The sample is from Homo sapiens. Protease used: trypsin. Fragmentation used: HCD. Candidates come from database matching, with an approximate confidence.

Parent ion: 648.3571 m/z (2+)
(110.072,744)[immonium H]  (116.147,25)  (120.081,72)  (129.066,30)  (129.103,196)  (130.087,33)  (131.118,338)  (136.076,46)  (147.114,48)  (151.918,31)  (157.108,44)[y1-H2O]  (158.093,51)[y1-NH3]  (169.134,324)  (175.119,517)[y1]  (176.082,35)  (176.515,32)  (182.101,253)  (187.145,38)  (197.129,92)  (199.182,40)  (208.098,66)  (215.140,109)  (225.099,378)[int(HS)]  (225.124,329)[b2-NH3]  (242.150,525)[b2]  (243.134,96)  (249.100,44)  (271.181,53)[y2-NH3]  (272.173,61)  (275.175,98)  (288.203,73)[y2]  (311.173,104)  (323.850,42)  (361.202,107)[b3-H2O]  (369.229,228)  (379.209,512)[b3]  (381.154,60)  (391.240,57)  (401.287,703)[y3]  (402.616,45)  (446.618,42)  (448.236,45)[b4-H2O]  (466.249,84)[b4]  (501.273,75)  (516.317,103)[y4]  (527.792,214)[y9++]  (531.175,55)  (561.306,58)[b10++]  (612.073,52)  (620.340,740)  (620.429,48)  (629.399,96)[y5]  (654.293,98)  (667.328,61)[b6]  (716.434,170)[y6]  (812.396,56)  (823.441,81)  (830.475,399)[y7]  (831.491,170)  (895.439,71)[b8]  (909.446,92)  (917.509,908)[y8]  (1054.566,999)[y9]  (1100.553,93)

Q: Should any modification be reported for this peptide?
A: No modification to report.

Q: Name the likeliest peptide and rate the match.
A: LQHSNSLDLLR 99%

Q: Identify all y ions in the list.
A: y1, y2, y3, y4, y5, y6, y7, y8 and y9.

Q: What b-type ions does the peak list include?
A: b2, b3, b4, b6, b8 and b10.

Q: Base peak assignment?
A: What appears at m/z 1054.566 is y9, namely the last 9 residues (HSNSLDLLR), charge 1+.